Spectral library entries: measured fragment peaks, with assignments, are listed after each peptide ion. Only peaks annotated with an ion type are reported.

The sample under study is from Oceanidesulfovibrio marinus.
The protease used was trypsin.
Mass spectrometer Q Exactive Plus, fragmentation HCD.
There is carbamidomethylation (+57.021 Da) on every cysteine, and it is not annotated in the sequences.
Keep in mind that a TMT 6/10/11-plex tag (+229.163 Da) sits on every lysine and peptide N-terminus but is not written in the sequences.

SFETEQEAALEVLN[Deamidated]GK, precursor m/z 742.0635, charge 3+
Mz=102.055 | relInt=9 | assignment=E immonium / Mz=157.133 | relInt=5 | assignment=int AL-CO / Mz=185.128 | relInt=10 | assignment=int AL
Mz=201.087 | relInt=4 | assignment=int EA / Mz=201.123 | relInt=2 | assignment=int EV-CO / Mz=215.139 | relInt=2 | assignment=int LE-CO
Mz=229.118 | relInt=3 | assignment=int EV / Mz=230.170 | relInt=13 | assignment=tag ion / Mz=240.098 | relInt=3 | assignment=int EQ-H2O
Mz=243.134 | relInt=19 | assignment=int LE / Mz=258.108 | relInt=21 | assignment=int EQ / Mz=272.124 | relInt=3 | assignment=int EAA
Mz=314.170 | relInt=6 | assignment=int ALE / Mz=329.145 | relInt=4 | assignment=int QEA / Mz=331.208 | relInt=2 | assignment=y4^2
Mz=342.202 | relInt=3 | assignment=int LEV / Mz=376.275 | relInt=18 | assignment=y1 / Mz=433.297 | relInt=57 | assignment=y2
Mz=464.271 | relInt=3 | assignment=b2 / Mz=530.313 | relInt=5 | assignment=y3-H2O / Mz=531.293 | relInt=4 | assignment=y3-NH3
Mz=548.324 | relInt=100 | assignment=y3 / Mz=593.312 | relInt=11 | assignment=b3 / Mz=643.398 | relInt=6 | assignment=y4-H2O
Mz=661.408 | relInt=62 | assignment=y4 / Mz=676.351 | relInt=3 | assignment=b4-H2O / Mz=694.360 | relInt=10 | assignment=b4
Mz=760.476 | relInt=16 | assignment=y5 / Mz=823.404 | relInt=21 | assignment=b5 / Mz=871.509 | relInt=2 | assignment=y6-H2O
Mz=889.518 | relInt=10 | assignment=y6 / Mz=951.461 | relInt=11 | assignment=b6 / Mz=1002.606 | relInt=3 | assignment=y7
Mz=1080.506 | relInt=10 | assignment=b7 / Mz=1151.540 | relInt=12 | assignment=b8 / Mz=1222.579 | relInt=20 | assignment=b9
Chance of being right: 99%

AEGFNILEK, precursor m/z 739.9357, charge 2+
Mz=120.081 | relInt=5 | assignment=F immonium / Mz=230.170 | relInt=100 | assignment=tag ion / Mz=273.212 | relInt=17 | assignment=a1
Mz=301.207 | relInt=30 | assignment=b1 / Mz=376.275 | relInt=74 | assignment=y1 / Mz=402.253 | relInt=7 | assignment=a2
Mz=430.249 | relInt=35 | assignment=b2 / Mz=487.269 | relInt=11 | assignment=b3 / Mz=505.317 | relInt=24 | assignment=y2
Mz=606.341 | relInt=5 | assignment=a4 / Mz=618.401 | relInt=28 | assignment=y3 / Mz=634.339 | relInt=11 | assignment=b4
Mz=730.932 | relInt=17 | assignment=parent-H2O^2 / Mz=731.417 | relInt=21 | assignment=parent-NH3^2 / Mz=731.488 | relInt=4 | assignment=y4
Mz=748.382 | relInt=24 | assignment=b5 / Mz=833.469 | relInt=7 | assignment=a6 / Mz=845.534 | relInt=10 | assignment=y5
Mz=861.466 | relInt=22 | assignment=b6 / Mz=974.552 | relInt=13 | assignment=b7 / Mz=992.591 | relInt=5 | assignment=y6
Mz=1049.621 | relInt=18 | assignment=y7 / Mz=1103.591 | relInt=19 | assignment=b8 / Mz=1178.661 | relInt=9 | assignment=y8
Chance of being right: 99%

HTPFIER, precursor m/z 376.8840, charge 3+
Mz=110.072 | relInt=5 | assignment=H immonium / Mz=112.087 | relInt=5 | assignment=R-NH3 immonium / Mz=120.081 | relInt=7 | assignment=F immonium
Mz=158.092 | relInt=7 | assignment=y1-NH3 / Mz=175.119 | relInt=68 | assignment=y1 / Mz=184.118 | relInt=47 | assignment=b1^2
Mz=217.134 | relInt=33 | assignment=int PF-CO / Mz=225.637 | relInt=10 | assignment=b2-H2O^2 / Mz=230.170 | relInt=47 | assignment=tag ion
Mz=234.642 | relInt=20 | assignment=b2^2 / Mz=243.134 | relInt=5 | assignment=int IE / Mz=245.128 | relInt=19 | assignment=int PF
Mz=274.163 | relInt=13 | assignment=b3-H2O^2 / Mz=287.135 | relInt=10 | assignment=y2-NH3 / Mz=304.161 | relInt=29 | assignment=y2
Mz=331.187 | relInt=48 | assignment=y5^2 / Mz=339.234 | relInt=22 | assignment=a1 / Mz=347.697 | relInt=7 | assignment=b4-H2O^2
Mz=358.212 | relInt=3 | assignment=int PFI / Mz=367.229 | relInt=100 | assignment=b1 / Mz=370.880 | relInt=56 | assignment=parent-H2O^3
Mz=400.219 | relInt=4 | assignment=y3-NH3 / Mz=417.245 | relInt=79 | assignment=y3 / Mz=440.282 | relInt=7 | assignment=a2
Mz=450.266 | relInt=13 | assignment=b2-H2O / Mz=468.277 | relInt=29 | assignment=b2 / Mz=564.314 | relInt=88 | assignment=y4
Mz=644.341 | relInt=4 | assignment=y5-NH3 / Mz=661.367 | relInt=52 | assignment=y5 / Mz=694.387 | relInt=3 | assignment=b4-H2O
Chance of being right: 99%

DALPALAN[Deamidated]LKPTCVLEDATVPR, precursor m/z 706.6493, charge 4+
Mz=175.119 | relInt=16 | assignment=y1 / Mz=183.149 | relInt=13 | assignment=int LP-CO / Mz=199.108 | relInt=8 | assignment=int PT
Mz=201.123 | relInt=9 | assignment=int TV / Mz=211.144 | relInt=8 | assignment=int LP / Mz=230.170 | relInt=31 | assignment=tag ion
Mz=255.145 | relInt=13 | assignment=y2-NH3 / Mz=272.171 | relInt=35 | assignment=y2 / Mz=371.240 | relInt=13 | assignment=y3
Mz=416.234 | relInt=12 | assignment=b2 / Mz=472.287 | relInt=23 | assignment=y4 / Mz=501.323 | relInt=10 | assignment=a3
Mz=529.318 | relInt=64 | assignment=b3 / Mz=543.325 | relInt=34 | assignment=y5 / Mz=586.375 | relInt=15 | assignment=int N[Deamidated]LK
Mz=658.352 | relInt=35 | assignment=y6 / Mz=697.408 | relInt=100 | assignment=b5 / Mz=733.952 | relInt=53 | assignment=b10^2
Mz=787.393 | relInt=41 | assignment=y7 / Mz=810.493 | relInt=21 | assignment=b6 / Mz=857.971 | relInt=18 | assignment=y13^2
Mz=900.475 | relInt=24 | assignment=y8 / Mz=913.016 | relInt=12 | assignment=b13^2 / Mz=913.520 | relInt=15 | assignment=b13^2 M+1
Mz=914.514 | relInt=20 | assignment=y14^2 / Mz=962.551 | relInt=14 | assignment=b14^2 / Mz=972.028 | relInt=23 | assignment=y15^2
Mz=996.551 | relInt=9 | assignment=b8 / Mz=999.545 | relInt=9 | assignment=y9 / Mz=1007.547 | relInt=16 | assignment=y16^2
Chance of being right: 99%